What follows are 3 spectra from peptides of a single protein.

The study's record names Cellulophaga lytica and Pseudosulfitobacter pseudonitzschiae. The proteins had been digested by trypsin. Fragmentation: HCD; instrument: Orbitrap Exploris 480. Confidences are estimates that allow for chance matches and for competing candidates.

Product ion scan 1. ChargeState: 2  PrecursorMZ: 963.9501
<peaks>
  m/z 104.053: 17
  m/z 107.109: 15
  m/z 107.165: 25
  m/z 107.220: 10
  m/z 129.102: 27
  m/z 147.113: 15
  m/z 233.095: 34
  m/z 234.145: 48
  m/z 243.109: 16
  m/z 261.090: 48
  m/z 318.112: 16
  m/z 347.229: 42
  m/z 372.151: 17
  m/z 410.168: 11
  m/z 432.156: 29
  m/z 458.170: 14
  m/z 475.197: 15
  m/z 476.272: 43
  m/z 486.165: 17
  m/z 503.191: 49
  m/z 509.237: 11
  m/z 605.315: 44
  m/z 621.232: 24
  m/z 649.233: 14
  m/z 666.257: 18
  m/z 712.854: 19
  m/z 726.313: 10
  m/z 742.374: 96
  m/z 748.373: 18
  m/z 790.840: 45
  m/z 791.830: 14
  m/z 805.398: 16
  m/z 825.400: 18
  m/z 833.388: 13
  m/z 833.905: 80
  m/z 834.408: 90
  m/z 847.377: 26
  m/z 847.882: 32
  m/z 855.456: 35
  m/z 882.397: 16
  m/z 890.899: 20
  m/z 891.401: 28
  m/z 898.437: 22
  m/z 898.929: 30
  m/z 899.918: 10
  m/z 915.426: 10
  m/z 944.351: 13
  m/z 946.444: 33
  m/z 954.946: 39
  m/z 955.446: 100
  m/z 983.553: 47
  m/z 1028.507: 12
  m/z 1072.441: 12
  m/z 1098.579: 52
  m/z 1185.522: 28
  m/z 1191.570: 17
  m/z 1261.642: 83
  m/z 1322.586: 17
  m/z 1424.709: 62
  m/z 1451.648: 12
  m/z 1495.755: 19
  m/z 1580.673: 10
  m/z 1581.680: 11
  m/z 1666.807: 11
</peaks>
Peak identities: immonium M at 104.053, y1-H2O+ at 129.102, y1+ at 147.113, a2+ at 233.095, y2+ at 234.145, internal-GNA at 243.109, b2+ at 261.090, b3+ at 318.112, y3+ at 347.229, internal-EGNA at 372.151, b4+ at 432.156, a5+ at 475.197, y4+ at 476.272, b5-NH3+ at 486.165, b5+ at 503.191, internal-IHEE at 509.237, y5+ at 605.315, b6-NH3+ at 649.233, b6+ at 666.257, y11++ at 712.854, b12++ at 726.313, y6+ at 742.374, y12++ at 748.373, b13++ at 790.840, y13++ at 805.398, y14-NH3++ at 825.400, y14++ at 833.905, y14++ isotope at 834.408, b14++ at 847.377, b14++ isotope at 847.882, y7+ at 855.456, b15++ at 890.899, b15++ isotope at 891.401, y15++ at 898.437, b8+ at 944.351, prec-H2O++ at 954.946, prec-NH3++ at 955.446, y8+ at 983.553, b9+ at 1072.441, y9+ at 1098.579, b10+ at 1185.522, y10+ at 1261.642, b11+ at 1322.586, y11+ at 1424.709, y12+ at 1495.755, b13+ at 1580.673, b13+ isotope at 1581.680, y14+ at 1666.807
Peptide matches:
- MEGNAYYDKIHEELSK | very strong, 99%

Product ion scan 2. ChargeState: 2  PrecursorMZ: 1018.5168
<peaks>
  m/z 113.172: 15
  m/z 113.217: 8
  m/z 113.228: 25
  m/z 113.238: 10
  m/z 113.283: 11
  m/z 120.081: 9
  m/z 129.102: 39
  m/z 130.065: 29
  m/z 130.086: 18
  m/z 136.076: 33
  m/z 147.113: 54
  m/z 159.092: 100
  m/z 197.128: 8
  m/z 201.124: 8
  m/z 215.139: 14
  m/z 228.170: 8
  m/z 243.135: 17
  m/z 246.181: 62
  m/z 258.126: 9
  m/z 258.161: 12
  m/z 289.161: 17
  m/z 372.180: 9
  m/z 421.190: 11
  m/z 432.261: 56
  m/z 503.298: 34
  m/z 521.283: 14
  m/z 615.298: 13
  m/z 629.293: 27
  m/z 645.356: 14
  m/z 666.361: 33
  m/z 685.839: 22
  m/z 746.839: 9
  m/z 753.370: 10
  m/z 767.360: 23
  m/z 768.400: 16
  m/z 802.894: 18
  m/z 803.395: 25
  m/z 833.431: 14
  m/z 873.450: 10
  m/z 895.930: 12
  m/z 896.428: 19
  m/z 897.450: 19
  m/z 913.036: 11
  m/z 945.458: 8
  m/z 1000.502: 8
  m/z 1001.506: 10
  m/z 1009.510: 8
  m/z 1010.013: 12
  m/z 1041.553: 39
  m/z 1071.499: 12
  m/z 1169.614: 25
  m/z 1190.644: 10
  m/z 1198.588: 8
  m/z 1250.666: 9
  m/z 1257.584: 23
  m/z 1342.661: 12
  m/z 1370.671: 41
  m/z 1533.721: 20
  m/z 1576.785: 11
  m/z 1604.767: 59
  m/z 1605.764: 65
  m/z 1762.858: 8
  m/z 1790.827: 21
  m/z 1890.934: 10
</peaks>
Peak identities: y1-H2O+ at 129.102, y1-NH3+ at 130.086, immonium Y at 136.076, y1+ at 147.113, immonium W at 159.092, a2+ at 215.139, y2-H2O+ at 228.170, b2+ at 243.135, y2+ at 246.181, internal-AW at 258.126, b3+ at 372.180, internal-YAW at 421.190, y3+ at 432.261, y4+ at 503.298, b10++ at 629.293, y5+ at 666.361, b11++ at 685.839, b12++ at 767.360, y12++ at 768.400, b13++ at 802.894, b13++ isotope at 803.395, b14++ at 895.930, b14++ isotope at 896.428, y14++ at 897.450, b15++ at 945.458, prec-H2O++ at 1009.510, prec-NH3++ at 1010.013, b9+ at 1071.499, y9+ at 1250.666, b10+ at 1257.584, a11+ at 1342.661, b11+ at 1370.671, b12+ at 1533.721, b13+ at 1604.767, b13+ isotope at 1605.764, a14+ at 1762.858, b14+ at 1790.827
Peptide matches:
- LEEEGLDREWIYAWVK | very strong, 99%

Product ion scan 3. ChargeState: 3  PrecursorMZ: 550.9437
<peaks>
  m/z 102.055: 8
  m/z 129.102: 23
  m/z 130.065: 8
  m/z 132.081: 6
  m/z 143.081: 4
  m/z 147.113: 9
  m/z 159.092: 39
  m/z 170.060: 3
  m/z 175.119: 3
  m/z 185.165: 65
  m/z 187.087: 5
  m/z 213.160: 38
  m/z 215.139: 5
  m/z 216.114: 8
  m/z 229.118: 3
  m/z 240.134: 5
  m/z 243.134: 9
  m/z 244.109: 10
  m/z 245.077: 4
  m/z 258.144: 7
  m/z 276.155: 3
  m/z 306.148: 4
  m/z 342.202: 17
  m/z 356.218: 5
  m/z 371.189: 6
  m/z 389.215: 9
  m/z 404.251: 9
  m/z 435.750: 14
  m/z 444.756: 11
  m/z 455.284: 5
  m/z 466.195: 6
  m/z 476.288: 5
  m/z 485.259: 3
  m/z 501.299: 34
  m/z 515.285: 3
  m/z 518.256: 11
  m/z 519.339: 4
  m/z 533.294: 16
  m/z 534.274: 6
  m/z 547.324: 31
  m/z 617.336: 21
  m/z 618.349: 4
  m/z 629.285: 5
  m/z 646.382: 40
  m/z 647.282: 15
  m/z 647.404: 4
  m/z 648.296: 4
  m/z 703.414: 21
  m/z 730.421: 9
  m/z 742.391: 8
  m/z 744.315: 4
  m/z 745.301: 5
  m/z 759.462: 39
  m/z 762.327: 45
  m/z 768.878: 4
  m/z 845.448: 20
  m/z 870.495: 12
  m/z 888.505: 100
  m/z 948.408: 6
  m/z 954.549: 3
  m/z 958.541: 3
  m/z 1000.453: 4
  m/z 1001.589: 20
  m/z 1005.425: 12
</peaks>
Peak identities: immonium E at 102.055, y1-H2O+ at 129.102, y1+ at 147.113, immonium W at 159.092, y2-NH3+ at 258.144, y3+ at 389.215, y7-NH3++ at 466.195, b4+ at 476.288, y4+ at 518.256, b5+ at 547.324, y5-H2O+ at 629.285, b7+ at 703.414, y6-H2O+ at 744.315, y6-NH3+ at 745.301, y6+ at 762.327, y7+ at 948.408, y8+ at 1005.425
Peptide matches:
- KLYAAVGWDEENQK | very strong, 99%
Another precursor seems to contribute: VLELLEKEK (2+, m/z 550.83): b2+ at 213.160, y2+ at 276.155, b3+ at 342.202, y3+ at 404.251, b4+ at 455.284, y4+ at 533.294, y6+ at 759.462, y7+ at 888.505, b8+ at 954.549, y8+ at 1001.589

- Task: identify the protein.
  Cytochrome c class I (Celly_1856, F0RCI2, Cellulophaga lytica).

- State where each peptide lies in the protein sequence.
  LEEEGLDREWIYAWVK (70-85), KLYAAVGWDEENQK (322-335), MEGNAYYDKIHEELSK (405-420).

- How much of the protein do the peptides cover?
  The peptides cover 46 of the 442 residues, i.e. 10%.